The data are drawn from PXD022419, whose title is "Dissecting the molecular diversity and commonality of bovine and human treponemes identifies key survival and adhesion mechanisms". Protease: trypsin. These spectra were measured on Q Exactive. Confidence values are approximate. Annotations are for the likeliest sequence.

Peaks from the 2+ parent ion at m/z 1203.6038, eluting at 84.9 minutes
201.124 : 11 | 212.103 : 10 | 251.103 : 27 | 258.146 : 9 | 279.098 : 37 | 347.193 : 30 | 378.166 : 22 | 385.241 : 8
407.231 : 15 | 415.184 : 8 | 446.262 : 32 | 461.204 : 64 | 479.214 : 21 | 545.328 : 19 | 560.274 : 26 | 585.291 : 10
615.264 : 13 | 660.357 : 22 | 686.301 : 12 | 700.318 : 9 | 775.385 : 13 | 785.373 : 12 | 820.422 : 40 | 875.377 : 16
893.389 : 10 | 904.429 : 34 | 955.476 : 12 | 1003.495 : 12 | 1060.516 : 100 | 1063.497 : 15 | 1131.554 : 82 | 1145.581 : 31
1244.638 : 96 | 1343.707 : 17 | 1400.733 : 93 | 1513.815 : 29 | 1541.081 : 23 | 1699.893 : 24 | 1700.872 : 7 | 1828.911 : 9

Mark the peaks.
y3 = 347.193, y4 = 446.262, y5 = 545.328, y6 = 660.357, y7 = 775.385, y8 = 904.429, y9 = 1003.495, y10 = 1060.516, y11 = 1131.554, y12 = 1244.638, y13 = 1343.707, y14 = 1400.733, y15 = 1513.815, y18 = 1828.911, b2 = 279.098, b3 = 378.166, b4 = 479.214, b8 = 893.389, b10 = 1063.497, y2-H2O = 258.146, b4-H2O = 461.204, b5-H2O = 560.274, b8-H2O = 875.377, a2 = 251.103, internal VT = 201.124, internal VEGE = 415.184

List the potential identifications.
DYVTVEGELGVLAGVEDDVVAEK [high]

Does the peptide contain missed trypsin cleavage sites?
Zero.

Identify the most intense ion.
At m/z 1060.516 the ion is y10, which denotes the last 10 residues (GVEDDVVAEK), charge 1+.